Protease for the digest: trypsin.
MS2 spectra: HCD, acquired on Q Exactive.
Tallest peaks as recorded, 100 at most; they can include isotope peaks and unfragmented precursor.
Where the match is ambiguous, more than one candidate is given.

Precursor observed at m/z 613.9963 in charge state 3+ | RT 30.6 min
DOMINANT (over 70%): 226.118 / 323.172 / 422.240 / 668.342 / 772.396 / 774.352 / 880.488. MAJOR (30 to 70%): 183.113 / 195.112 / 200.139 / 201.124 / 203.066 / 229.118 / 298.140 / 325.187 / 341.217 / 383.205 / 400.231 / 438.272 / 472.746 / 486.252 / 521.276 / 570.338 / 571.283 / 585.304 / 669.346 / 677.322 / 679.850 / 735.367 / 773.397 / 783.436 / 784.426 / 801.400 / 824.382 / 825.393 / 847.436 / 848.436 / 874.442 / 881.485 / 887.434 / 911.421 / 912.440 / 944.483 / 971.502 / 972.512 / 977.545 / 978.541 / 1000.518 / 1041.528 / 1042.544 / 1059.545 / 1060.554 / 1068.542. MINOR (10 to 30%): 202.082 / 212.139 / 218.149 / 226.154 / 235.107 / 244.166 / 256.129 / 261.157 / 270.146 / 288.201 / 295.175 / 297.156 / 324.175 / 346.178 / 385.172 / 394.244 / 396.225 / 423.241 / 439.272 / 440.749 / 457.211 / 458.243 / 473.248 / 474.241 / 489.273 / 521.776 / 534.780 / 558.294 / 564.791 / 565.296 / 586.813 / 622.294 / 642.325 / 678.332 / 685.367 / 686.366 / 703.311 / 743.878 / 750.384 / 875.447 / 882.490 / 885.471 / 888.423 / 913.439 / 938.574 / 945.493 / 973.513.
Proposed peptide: (+26.02)-APQVYTIPPPKEQM(+15.99)AK (confidence 0.90)
Mass error: +3.8 ppm; Share of listed intensity explained: 36%; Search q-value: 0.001; Residues whose order the peaks leave open: A1-P2, T6-I7, E12-M14, A15-K16
Interpreted peaks: 195.112 b2, 200.139 y2-H2O, 201.124 y2-NH3, 218.149 y2, 295.175 a3, 323.172 b3, 324.175 b3 M+1, 325.187 internal-PQV, 394.244 a4, 422.240 b4, 423.241 b4 M+1, 440.749 y8-CH4SO++, 472.746 y8++, 473.248 y8++ M+1, 489.273 y9-CH4SO++, 521.276 y9++, 521.776 y9++ M+1, 585.304 b5, 622.294 y5, 668.342 b6-H2O, 669.346 b6-H2O M+1, 750.384 y6, 783.436 y7-CH4SO, 847.436 y7, 848.436 y7 M+1, 880.488 y8-CH4SO, 881.485 y8-CH4SO M+1, 882.490 y8-CH4SO M+2, 944.483 y8, 945.493 y8 M+1, 977.545 y9-CH4SO, 978.541 y9-CH4SO M+1, 1041.528 y9